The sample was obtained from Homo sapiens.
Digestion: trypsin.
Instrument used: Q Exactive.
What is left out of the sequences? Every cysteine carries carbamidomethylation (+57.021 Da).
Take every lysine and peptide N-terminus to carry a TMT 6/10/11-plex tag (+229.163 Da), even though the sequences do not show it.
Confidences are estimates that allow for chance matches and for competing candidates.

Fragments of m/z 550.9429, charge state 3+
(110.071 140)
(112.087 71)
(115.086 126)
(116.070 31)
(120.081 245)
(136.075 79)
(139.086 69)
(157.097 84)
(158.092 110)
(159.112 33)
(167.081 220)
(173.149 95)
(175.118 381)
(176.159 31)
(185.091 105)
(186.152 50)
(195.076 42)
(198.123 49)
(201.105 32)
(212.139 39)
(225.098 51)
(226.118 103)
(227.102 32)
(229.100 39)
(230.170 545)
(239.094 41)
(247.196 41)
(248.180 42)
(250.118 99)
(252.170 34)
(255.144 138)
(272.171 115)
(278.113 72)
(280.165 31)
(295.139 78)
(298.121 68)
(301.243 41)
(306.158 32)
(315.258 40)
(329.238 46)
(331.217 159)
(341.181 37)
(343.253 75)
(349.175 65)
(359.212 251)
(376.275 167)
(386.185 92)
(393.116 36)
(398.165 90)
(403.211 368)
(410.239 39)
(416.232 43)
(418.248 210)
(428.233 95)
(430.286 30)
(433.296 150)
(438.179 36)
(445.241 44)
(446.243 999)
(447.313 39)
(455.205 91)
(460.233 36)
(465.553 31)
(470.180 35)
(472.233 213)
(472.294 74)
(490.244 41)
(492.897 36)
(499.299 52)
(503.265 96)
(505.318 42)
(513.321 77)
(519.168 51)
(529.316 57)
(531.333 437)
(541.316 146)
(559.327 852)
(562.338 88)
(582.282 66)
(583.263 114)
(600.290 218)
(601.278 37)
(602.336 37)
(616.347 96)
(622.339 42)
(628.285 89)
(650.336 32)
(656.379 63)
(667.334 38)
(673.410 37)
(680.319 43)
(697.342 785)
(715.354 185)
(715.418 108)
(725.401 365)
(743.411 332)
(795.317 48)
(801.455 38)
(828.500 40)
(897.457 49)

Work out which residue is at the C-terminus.
R (arginine).

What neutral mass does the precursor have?
In daltons, 1649.807, from (m/z − 1.00728) × 3.

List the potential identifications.
ESIPSLPQS[Phospho]PMR, 0.99

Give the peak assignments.
175.12  y1
306.16  y2
403.21  y3
795.32  y6
398.17  y6++
359.21  b1
446.24  b2
559.33  b3
656.38  b4
743.41  b5
158.09  y1-NH3
386.19  y3-NH3
472.23  y4-H3PO4
600.29  y5-H3PO4
697.34  y6-H3PO4
349.18  y6-H3PO4++
897.46  y8-H3PO4
428.23  b2-H2O
541.32  b3-H2O
725.40  b5-H2O
331.22  a1
418.25  a2
531.33  a3
715.42  a5
157.10  int PS-CO
167.08  int PS-H2O
185.09  int PS
198.12  int PQ-CO
201.11  int PM-CO
226.12  int PQ
229.10  int PM
393.12  int PQS[Phospho]
112.09  imm(R-NH3)
230.17  cleaved tag

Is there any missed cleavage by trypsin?
Missed sites: 0.

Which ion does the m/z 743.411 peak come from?
Ion b5 is the peak at m/z 743.411: the first 5 residues (ESIPS), charge 1+.